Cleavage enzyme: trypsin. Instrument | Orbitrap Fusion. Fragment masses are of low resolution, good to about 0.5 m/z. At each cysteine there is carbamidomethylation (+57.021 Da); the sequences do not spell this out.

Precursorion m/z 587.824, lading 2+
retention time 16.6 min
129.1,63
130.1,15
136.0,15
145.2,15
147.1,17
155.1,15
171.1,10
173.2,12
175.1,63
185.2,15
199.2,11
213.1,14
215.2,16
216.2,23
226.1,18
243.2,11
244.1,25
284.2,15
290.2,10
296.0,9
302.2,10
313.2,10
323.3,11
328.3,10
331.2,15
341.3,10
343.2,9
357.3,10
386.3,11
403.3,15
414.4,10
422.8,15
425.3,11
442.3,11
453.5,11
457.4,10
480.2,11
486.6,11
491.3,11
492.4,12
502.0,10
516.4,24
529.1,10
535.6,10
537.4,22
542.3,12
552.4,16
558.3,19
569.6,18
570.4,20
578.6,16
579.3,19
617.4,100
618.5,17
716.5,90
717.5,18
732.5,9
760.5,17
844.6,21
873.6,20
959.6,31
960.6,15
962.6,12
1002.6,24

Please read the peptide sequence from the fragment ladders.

Precursor m/z = 587.824, charge = 2+, neutral mass = 1173.633 Da.

y series, read from the C-terminus, starting from water plus a proton (19.018):
y1 175.1: +156.1 = R
y2 290.2: +115.1 = D
y3 403.3: +113.1 = L/I
y4 516.4: +113.1 = L/I
y5 617.4: +101.0 = T
y6 716.5: +99.1 = V
y7 844.6: +128.1 = K/Q
y8 959.6: +115.0 = D
Delta mass, final y ion to intact peptide (MH+): 215.0 = a gap, perhaps K/Q + S, or N + T

For the b series, read from the N-terminus and start from a proton (1.007):
b2 216.2: +215.2 = a gap, perhaps K/Q + S, or N + T
b3 331.2: +115.0 = D
b5 558.3: +227.1 = a gap, perhaps A + R, or K/Q + V, or L/I + N

That gives {215.2}D(K/Q)VTLLDR; these steps do not settle the rest. Any L could be I.

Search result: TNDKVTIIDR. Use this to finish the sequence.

215.2 Da is TN, whose residues add up to 215.091.
Whole peptide: calculated 1173.635 Da, measured 1173.633.

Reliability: almost certain, 99%
Peak identities: 617.4 y5; 716.5 y6; 175.1 y1; 959.6 y8; 516.4 y4; 216.2 b2; 537.4 y9++; 844.6 y7; 558.3 b5; 717.5 y6 isotope; 618.5 y5 isotope; 331.2 b3; 960.6 y8 isotope; 422.8 y7++; 403.3 y3; 199.2 b2-NH3; 442.3 b4-NH3; 313.2 b3-H2O; 290.2 y2